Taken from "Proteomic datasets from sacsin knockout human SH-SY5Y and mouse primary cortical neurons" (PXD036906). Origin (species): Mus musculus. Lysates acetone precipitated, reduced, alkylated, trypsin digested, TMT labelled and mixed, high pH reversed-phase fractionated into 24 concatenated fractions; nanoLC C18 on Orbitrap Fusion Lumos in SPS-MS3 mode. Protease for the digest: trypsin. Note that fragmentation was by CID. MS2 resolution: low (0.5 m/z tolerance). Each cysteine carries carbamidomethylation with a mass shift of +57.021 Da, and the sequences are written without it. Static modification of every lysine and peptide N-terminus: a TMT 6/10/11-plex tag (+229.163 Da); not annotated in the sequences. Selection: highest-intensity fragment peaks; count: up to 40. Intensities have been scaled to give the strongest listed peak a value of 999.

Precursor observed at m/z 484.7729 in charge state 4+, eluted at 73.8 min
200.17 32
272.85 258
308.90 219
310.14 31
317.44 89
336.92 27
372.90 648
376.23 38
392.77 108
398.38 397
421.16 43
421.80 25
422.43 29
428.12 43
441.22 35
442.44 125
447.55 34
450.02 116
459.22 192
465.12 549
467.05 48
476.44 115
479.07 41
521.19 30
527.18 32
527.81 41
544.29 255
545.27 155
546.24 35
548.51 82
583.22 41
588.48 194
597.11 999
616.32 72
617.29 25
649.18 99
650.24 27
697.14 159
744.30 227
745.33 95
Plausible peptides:
1) FPAAQPPDPNQPAK (almost certain)
Mods: only the fixed ones
Calculated mass: 1935.0620 Da
Source protein: Dematin (Dmtn, Q9WV69)
Protein positions: 173-186
Species: Mus musculus
Measured neutral mass: 1935.062 Da
Order not fixed by the main ion series: F1-A4, P7-D8, P9-Q11, P12-A13
What each peak is: y(9)++ (597.11), b(5)++ (372.90), y(3)++ (272.85), y(3) (544.29), b(5) (744.30), b(11)++ (697.14), y(6)++ (442.44), y(8)++ (548.51), b(4) (616.32), y(1) (376.23), b(4) isotope (617.29)